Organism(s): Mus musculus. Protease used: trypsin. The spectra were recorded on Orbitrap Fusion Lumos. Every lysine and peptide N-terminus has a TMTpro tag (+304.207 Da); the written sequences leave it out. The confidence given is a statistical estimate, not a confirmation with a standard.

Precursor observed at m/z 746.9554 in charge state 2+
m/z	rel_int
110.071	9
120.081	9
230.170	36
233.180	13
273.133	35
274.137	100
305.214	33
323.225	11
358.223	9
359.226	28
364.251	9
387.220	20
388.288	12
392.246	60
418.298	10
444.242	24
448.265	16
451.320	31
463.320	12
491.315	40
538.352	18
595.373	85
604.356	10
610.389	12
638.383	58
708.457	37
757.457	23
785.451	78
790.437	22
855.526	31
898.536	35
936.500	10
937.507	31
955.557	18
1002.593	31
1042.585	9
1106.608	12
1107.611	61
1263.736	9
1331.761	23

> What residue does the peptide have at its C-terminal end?
K = lysine.

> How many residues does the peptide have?
The peptide has 8 residues.

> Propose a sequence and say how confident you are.
1. SVFFIGSK, 99%

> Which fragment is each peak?
595.373: y3, 785.451: b4, 392.246: b1, 638.383: b3, 491.315: b2, 708.457: y4, 898.536: b5, 305.214: whole tag, 855.526: y5, 1002.593: y6, 451.320: y1, 757.457: a4, 955.557: b6, 538.352: y2, 463.320: a2, 610.389: a3, 364.251: a1, 1042.585: b7, 120.081: immonium F

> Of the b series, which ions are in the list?
b1, b2, b3, b4, b5, b6 and b7.

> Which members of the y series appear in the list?
y1, y2, y3, y4, y5 and y6.

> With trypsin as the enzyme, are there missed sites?
The peptide contains none.